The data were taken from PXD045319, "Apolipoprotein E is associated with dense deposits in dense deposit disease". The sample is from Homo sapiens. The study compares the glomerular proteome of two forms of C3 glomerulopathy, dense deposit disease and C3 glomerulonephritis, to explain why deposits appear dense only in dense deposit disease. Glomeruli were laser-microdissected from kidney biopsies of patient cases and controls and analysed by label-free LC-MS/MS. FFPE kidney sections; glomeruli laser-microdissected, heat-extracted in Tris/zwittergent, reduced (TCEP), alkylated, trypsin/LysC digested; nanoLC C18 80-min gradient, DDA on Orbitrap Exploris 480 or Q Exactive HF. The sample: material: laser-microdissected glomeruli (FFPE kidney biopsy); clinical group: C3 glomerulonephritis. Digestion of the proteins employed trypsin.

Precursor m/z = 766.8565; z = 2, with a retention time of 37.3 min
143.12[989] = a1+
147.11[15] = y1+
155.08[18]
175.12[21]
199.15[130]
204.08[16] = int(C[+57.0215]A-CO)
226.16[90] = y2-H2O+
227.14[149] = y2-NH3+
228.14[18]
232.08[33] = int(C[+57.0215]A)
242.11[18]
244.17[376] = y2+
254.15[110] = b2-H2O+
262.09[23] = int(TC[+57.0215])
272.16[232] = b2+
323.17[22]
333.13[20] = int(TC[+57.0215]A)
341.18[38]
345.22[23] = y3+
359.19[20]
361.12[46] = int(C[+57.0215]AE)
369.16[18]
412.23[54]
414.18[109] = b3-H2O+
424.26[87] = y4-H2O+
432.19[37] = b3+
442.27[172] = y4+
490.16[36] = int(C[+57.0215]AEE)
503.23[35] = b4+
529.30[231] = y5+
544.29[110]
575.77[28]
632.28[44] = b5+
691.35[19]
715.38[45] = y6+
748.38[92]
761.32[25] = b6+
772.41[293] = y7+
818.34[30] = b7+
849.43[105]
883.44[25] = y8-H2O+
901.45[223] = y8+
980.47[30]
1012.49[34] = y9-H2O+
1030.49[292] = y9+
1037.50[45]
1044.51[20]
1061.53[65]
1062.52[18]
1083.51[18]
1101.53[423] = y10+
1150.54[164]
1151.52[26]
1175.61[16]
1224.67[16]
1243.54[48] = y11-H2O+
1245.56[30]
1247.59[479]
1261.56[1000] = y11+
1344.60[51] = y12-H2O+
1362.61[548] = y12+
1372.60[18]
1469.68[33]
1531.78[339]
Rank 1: [+57.0215]-ITC[+57.0215]AEEGWSPTPK
How sure: 80%
Other possibilities: other - 20%